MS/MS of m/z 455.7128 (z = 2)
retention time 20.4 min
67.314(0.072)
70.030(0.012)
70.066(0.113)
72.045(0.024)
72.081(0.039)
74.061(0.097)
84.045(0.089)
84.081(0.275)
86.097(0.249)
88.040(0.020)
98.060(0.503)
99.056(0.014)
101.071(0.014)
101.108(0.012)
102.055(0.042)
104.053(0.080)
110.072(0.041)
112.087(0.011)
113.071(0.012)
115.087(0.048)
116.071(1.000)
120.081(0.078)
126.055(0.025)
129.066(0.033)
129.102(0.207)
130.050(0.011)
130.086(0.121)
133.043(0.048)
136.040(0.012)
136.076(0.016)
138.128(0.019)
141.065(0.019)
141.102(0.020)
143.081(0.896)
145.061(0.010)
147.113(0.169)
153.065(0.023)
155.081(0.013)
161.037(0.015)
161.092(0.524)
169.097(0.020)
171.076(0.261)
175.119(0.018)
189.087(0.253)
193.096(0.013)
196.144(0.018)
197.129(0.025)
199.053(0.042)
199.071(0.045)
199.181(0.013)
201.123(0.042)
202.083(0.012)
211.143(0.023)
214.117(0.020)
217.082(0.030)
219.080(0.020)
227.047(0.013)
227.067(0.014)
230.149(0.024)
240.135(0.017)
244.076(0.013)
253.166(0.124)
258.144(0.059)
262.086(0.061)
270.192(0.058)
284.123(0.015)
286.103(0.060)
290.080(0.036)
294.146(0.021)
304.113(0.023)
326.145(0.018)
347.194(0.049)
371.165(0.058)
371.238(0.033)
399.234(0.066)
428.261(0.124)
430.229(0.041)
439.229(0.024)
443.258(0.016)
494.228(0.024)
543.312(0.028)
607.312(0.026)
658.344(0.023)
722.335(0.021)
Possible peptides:
#1 STDLM[Oxidation]AEK (confident, 99%)
PTMs: oxidation on M5
Chemical formula: C36H63N9O16S
Precursor mass error: -0.3 ppm
Share of listed intensity explained: 39%
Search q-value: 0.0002
From protein: Large ribosomal subunit protein uL23 (rplW, A0A0B6ANY5)
Location: 17-24
Taxon: Priestia megaterium
Measured neutral mass: 909.411 Da
Identified fragments:
m/z 147.113: y1
m/z 347.194: y3
m/z 494.228: y4
m/z 607.312: y5
m/z 722.335: y6
m/z 189.087: b2
m/z 304.113: b3
m/z 129.102: y1-H2O
m/z 130.086: y1-NH3
m/z 258.144: y2-H2O
m/z 430.229: y4-CH4SO
m/z 543.312: y5-CH4SO
m/z 658.344: y6-CH4SO
m/z 171.076: b2-H2O
m/z 286.103: b3-H2O
m/z 161.092: a2
m/z 74.061: immonium T
m/z 84.045: immonium E-H2O
m/z 84.081: immonium K-NH3
m/z 86.097: immonium L/I
m/z 88.040: immonium D
m/z 101.108: immonium K
m/z 102.055: immonium E
m/z 104.053: immonium M

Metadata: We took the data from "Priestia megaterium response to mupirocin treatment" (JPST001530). The sample comes from Priestia megaterium NBRC 15308 = ATCC 14581. Sample conditions: strain: NBRC 15308 (ATCC 14581). The peptides result from digestion with trypsin. MS instrument: Q Exactive.